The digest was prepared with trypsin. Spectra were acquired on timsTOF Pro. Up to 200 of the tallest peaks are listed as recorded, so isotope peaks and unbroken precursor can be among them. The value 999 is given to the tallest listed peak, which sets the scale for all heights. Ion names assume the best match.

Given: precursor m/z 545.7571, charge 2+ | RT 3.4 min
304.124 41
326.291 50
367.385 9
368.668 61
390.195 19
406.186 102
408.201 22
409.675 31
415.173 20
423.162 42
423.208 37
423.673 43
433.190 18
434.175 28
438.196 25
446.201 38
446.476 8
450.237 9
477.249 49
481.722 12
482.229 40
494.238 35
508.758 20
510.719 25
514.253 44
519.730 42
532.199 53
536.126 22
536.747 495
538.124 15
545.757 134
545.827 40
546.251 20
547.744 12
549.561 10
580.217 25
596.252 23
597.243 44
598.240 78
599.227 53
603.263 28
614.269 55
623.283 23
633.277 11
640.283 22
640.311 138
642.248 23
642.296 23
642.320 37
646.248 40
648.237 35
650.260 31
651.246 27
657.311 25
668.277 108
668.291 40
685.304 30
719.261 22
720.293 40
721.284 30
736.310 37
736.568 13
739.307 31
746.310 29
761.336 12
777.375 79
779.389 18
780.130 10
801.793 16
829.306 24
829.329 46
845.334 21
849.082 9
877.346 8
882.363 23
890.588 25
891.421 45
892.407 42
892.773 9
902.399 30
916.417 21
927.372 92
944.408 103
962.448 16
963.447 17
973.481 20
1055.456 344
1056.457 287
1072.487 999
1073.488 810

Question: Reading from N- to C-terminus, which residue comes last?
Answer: Lysine, K.

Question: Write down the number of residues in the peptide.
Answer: Number of residues: 9.

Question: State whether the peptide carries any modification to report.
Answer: Yep: carbamidomethylation on C7.

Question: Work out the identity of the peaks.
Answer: 477.249 y4, 640.311 y5, 777.375 y6, 891.421 y7, 962.448 y8, 481.722 y8 2+, 614.269 b5, 685.304 b6, 845.334 b7, 944.408 b8, 623.283 y5-NH3, 433.190 b4-H2O, 434.175 b4-NH3, 596.252 b5-H2O, 597.243 b5-NH3, 668.277 b6-NH3, 927.372 b8-NH3, 657.311 a6, 536.747 precursor-H2O 2+, 545.757 precursor 2+, 415.173 internal NHY, 532.199 internal HYAC[Carbamidomethyl], 963.447 y8 isotope

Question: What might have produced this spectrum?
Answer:
1. QANHYAC[Carbamidomethyl]VK 0.99

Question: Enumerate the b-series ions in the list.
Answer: b5, b6, b7 and b8.